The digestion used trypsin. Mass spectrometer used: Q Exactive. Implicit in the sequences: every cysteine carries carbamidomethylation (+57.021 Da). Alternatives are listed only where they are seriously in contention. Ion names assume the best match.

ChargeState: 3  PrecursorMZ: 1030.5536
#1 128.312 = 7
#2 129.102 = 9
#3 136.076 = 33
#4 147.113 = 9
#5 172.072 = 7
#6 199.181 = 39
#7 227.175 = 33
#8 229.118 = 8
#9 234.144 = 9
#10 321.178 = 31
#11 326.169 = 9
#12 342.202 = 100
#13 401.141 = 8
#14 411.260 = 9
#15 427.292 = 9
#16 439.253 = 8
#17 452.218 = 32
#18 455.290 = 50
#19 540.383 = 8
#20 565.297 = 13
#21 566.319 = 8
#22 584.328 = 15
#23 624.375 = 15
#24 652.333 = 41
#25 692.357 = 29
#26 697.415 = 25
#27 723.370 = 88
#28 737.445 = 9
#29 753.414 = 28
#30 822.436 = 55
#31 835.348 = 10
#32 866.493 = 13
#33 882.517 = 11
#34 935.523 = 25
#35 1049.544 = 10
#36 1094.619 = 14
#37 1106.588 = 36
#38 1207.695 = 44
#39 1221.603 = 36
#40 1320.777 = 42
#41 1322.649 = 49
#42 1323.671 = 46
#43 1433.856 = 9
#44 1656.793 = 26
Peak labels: 129.102 y1-H2O, 136.076 Y immonium, 147.113 y1, 172.072 int. GN, 199.181 a2, 227.175 b2, 229.118 int. LD, 234.144 y2, 321.178 y3, 326.169 int. PDL, 342.202 b3, 427.292 a4, 439.253 int. PDLI, 452.218 y4, 455.290 b4, 565.297 y5, 652.333 y6, 697.415 b6, 723.370 y7, 822.436 y8, 882.517 b8, 935.523 y9, 1094.619 b10, 1106.588 y11, 1207.695 b11, 1221.603 y12, 1320.777 b12, 1322.649 y13, 1433.856 b13, 1656.793 y16
Peptide matches:
  ILDILEGKPDLIIGNYTDGNLVASLMSSK 0.95
Chemical formula: C137H229N33O45S | Calculated monoisotopic mass: 3088.6366 Da | Explained intensity: 81% | Measured neutral mass: 3088.639 Da | Residues whose order the peaks leave open: L5-E6, G7-K8, P9-D10, G14-Y16, G19-N20